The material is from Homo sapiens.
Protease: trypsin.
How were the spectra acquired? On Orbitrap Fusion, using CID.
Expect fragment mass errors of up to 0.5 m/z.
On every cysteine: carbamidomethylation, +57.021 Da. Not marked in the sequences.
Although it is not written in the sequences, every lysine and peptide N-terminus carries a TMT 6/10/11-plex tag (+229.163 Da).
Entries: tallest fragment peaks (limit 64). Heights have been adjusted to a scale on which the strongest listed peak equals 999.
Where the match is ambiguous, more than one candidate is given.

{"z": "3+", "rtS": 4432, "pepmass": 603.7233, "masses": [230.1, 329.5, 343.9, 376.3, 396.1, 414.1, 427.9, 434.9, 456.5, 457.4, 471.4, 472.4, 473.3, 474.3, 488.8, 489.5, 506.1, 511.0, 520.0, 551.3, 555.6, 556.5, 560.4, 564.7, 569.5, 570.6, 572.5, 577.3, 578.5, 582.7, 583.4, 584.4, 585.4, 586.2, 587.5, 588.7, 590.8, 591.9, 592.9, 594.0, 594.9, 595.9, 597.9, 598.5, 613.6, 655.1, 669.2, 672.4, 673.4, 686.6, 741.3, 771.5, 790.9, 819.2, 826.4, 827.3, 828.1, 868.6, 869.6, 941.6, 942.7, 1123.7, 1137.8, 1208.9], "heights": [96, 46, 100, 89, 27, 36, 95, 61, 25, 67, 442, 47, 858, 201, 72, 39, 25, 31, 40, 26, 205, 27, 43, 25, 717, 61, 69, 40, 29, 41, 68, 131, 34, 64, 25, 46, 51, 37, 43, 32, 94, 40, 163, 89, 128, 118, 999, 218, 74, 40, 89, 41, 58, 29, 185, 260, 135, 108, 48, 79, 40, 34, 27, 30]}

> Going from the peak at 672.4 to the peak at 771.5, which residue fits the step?
Spacing 99.1 -> valine (V), residue mass 99.1.

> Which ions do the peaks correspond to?
y1 +K: 376.3
y2 +P: 473.3
y4 +AQ: 672.4
y5 +V: 771.5
y6 +P: 868.6
y6²⁺: 434.9
y9 +PAS: 1123.7
y10²⁺ +K: 741.3
b2 +VK: 686.6
b2²⁺: 343.9
b4²⁺ +PA: 427.9
b5 +S: 941.6
b5²⁺: 471.4
b6²⁺ +P: 520.0
b7 +V: 1137.8
b7²⁺: 569.5
b8 +A: 1208.9
b9²⁺ +Q: 669.2
y3-H2O: 583.4
y3-NH3: 584.4
precursor-H2O³⁺: 597.9
y2+i: 474.3
y3-NH3+i: 585.4
y4+i: 673.4
y6+i: 869.6
b5+i: 942.7

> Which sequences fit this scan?
VKPASPVAQPK
Posterior probability: 99%

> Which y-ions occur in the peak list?
y1, y2, y4, y5, y6, y9 and y10.